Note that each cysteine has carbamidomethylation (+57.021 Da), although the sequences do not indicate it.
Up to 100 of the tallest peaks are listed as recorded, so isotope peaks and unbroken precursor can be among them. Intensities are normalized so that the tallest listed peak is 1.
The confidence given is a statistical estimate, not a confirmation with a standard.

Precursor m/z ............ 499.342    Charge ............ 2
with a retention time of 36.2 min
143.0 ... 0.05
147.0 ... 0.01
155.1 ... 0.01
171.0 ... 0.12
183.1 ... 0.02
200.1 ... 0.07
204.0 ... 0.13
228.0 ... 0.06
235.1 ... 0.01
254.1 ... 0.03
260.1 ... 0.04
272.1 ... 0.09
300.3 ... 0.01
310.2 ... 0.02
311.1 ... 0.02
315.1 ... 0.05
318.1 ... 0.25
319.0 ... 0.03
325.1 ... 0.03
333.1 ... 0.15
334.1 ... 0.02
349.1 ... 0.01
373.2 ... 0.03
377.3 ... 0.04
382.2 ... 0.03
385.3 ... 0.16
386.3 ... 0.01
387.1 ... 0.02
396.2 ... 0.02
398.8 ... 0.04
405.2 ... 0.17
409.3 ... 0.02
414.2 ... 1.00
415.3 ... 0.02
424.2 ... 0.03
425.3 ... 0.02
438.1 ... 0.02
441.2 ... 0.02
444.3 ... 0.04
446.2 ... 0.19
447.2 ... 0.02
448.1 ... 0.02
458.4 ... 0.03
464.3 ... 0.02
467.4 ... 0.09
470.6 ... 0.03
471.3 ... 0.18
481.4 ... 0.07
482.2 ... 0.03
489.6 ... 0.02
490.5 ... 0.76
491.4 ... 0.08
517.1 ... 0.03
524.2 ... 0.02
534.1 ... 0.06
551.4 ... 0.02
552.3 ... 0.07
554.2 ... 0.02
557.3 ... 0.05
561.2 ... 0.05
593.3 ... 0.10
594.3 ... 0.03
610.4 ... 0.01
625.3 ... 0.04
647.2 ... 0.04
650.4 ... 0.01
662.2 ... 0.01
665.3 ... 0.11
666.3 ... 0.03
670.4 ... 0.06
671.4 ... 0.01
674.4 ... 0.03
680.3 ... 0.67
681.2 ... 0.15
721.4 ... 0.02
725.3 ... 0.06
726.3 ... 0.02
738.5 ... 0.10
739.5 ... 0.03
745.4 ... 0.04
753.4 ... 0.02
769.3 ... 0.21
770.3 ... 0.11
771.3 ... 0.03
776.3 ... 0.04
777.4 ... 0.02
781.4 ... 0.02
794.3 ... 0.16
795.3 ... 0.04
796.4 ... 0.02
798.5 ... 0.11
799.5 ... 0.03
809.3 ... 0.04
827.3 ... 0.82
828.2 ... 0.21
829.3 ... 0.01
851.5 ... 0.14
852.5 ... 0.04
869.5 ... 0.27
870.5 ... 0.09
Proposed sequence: KAQILALLK
ID confidence: high
PTMs: none; Formula: C47H88N12O11; Calculated mass: 996.6696 Da; Cleavages seen: 8 of 8; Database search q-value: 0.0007
Explained peaks:
260.1,y2+
373.2,y3+
444.3,y4+
557.3,y5+
670.4,y6+
798.5,y7+
869.5,y8+
200.1,b2+
625.3,b6+
738.5,b7+
851.5,b8+
311.1,b3-NH3+
424.2,b4-NH3+
721.4,b7-NH3+
490.5,precursor-H2O++
671.4,y6+ isotope
739.5,b7+ isotope
799.5,y7+ isotope
870.5,y8+ isotope

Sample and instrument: Recorded for this sample: run type: standard; material: synthetic tryptic peptide pool. How were the spectra acquired? On Orbitrap Fusion ETD, using CID. Fragment m/z values are accurate only to about 0.5. Source: synthetic peptides.